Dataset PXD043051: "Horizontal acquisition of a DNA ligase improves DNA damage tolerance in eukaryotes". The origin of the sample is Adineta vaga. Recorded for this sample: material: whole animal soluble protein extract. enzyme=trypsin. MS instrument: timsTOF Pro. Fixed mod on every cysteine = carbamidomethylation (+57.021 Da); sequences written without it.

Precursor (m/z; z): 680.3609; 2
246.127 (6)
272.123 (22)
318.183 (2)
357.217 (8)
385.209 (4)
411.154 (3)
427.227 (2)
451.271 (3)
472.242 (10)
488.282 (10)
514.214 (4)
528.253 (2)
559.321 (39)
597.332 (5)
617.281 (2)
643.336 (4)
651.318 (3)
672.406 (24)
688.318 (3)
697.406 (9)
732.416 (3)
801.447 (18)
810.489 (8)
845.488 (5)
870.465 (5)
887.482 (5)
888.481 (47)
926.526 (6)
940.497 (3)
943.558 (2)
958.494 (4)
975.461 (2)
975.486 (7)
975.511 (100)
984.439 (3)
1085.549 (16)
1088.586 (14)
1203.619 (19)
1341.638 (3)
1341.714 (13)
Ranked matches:
  GVDISSELAELAR | almost certain
Mods: none; Elemental formula: C57H98N16O22; Precursor error: +2.3 ppm; Backbone bonds with an ion: 8 of 12
Interpreted peaks: 272.123 b3, 357.217 a4, 385.209 b4, 472.242 b5, 488.282 y4, 559.321 y5, 643.336 y12-17^2, 672.406 y6, 688.318 b7, 801.447 y7, 870.465 y8-18, 888.481 y8, 958.494 y9-17, 975.511 y9, 1088.586 y10, 1203.619 y11